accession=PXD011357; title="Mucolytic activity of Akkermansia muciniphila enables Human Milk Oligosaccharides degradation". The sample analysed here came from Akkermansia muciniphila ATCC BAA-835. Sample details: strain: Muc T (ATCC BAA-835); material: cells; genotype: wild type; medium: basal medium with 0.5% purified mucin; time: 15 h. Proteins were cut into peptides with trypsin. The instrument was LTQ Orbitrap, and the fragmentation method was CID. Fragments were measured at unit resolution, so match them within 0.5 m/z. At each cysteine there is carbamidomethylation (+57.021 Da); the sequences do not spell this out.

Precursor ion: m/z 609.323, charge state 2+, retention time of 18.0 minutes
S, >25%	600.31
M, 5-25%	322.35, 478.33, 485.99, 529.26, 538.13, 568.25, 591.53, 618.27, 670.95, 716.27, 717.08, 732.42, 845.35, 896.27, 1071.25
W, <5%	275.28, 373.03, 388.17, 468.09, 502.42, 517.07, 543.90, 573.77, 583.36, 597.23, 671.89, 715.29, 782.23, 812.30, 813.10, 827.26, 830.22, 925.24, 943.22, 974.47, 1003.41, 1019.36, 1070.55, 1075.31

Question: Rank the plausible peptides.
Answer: AATELNTELQK [0.99]

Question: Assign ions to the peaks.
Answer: 373.03: b4; 388.17: y3; 468.09: b5-18; 485.99: b5; 517.07: y4; 538.13: y9(2+); 573.77: y10(2+); 600.31: prec-18(2+); 618.27: y5; 715.29: y6-17; 732.42: y6; 812.30: b8-18; 827.26: y7-18; 830.22: b8; 845.35: y7; 925.24: b9-18; 943.22: b9; 974.47: y8; 1071.25: b10; 1075.31: y9